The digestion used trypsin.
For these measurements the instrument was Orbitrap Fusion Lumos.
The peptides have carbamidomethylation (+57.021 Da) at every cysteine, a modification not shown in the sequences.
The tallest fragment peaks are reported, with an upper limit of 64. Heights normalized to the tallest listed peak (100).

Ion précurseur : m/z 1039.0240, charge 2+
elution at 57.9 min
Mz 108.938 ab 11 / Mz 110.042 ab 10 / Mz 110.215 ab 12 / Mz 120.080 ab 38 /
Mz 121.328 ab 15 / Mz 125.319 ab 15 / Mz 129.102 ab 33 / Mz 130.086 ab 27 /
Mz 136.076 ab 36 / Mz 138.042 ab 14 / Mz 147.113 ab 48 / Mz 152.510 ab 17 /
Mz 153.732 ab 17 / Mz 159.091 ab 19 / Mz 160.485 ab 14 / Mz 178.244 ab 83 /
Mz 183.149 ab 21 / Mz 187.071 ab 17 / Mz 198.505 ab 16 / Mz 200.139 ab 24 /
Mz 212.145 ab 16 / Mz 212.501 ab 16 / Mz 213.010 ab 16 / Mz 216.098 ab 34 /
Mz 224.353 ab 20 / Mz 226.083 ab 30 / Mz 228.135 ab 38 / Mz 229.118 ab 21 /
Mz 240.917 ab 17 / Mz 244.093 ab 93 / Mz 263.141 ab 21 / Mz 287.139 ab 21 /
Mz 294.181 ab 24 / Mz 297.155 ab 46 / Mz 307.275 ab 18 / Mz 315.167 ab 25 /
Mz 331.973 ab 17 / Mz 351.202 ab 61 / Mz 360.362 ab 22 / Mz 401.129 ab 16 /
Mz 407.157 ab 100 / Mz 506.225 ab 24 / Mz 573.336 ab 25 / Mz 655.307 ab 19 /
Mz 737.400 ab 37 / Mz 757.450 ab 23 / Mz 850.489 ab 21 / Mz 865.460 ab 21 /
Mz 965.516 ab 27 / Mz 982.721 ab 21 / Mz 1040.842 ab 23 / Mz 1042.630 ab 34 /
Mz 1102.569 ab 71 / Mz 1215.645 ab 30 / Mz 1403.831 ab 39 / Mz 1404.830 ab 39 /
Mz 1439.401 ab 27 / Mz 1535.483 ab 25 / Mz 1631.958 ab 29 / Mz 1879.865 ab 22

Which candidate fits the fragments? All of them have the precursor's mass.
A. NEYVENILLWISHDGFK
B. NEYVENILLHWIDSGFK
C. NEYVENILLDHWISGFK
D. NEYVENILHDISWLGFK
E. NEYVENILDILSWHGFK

Final answer: D, NEYVENILHDISWLGFK. How many b and y ions match? 8 for A, 8 for B, 9 for C, 11 for D and 8 for E.

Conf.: near certain
Interpreted peaks:
b3+: 407.16
b2+: 244.09
y9+: 1102.57
y3+: 351.20
y1+: 147.11
imm. F: 120.08
y6+: 737.40
imm. Y: 136.08
a2+: 216.10
y1-H2O+: 129.10
b2-H2O+: 226.08
y10+: 1215.65
y1-NH3+: 130.09
y8+: 965.52
y2+: 294.18
b4+: 506.23
y7+: 850.49
YV internal: 263.14
VE internal: 229.12
imm. W: 159.09
Probably co-isolated: NLSMAGVTFIIIKDEVLGR (2+, m/z 1038.58): b2+ 228.14, b3+ 315.17, y5+ 573.34, y9+ 1042.63, y12+ 1403.83